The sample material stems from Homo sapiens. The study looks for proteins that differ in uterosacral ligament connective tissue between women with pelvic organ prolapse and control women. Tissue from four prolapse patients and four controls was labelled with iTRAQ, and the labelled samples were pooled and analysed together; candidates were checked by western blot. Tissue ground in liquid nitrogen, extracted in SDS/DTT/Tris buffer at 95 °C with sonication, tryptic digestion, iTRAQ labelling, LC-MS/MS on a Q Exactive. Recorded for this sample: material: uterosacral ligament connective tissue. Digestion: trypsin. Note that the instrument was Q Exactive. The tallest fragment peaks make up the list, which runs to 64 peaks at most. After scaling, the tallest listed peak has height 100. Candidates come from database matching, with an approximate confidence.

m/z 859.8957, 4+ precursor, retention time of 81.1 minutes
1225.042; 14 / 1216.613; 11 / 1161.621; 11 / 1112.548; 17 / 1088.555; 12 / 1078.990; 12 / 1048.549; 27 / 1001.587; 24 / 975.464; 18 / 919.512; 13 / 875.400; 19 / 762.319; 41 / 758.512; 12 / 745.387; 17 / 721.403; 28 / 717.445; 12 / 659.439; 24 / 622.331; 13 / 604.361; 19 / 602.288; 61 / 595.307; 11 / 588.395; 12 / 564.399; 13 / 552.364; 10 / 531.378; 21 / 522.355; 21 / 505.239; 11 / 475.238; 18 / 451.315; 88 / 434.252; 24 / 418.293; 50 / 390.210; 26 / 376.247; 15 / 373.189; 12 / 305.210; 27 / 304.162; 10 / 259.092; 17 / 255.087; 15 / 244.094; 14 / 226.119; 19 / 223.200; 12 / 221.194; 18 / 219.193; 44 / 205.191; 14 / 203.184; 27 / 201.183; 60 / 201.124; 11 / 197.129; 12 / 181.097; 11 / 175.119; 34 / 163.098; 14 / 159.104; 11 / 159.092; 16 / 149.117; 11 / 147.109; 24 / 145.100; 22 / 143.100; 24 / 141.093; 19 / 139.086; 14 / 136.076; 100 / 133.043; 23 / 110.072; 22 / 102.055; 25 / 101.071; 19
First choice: [iTRAQ8plex]-ESTVFEDLSDEAERDEYELLC[Carbamidomethyl]PDNTR
P(correct): 0.90
Chemical formula: C137[13C]7H222N37[15N]O57S; Error: -0.9 ppm; Intensity explained: 34%; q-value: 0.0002; Protein's organism: Homo sapiens; Neutral mass: 3435.554 Da
Annotated peaks: 136.076 imm Y, 602.288 y5+, 762.319 y6+, 175.119 y1+, 721.403 b4+, 305.210 intact tag, 390.210 y3+, 102.055 imm E, 434.252 b1+, 133.043 imm C(cam), 875.400 y7+, 1112.548 b7+, 1225.042 b18++, 622.331 b3+, 373.189 y3-NH3+, 1078.990 b16++, 505.239 y4+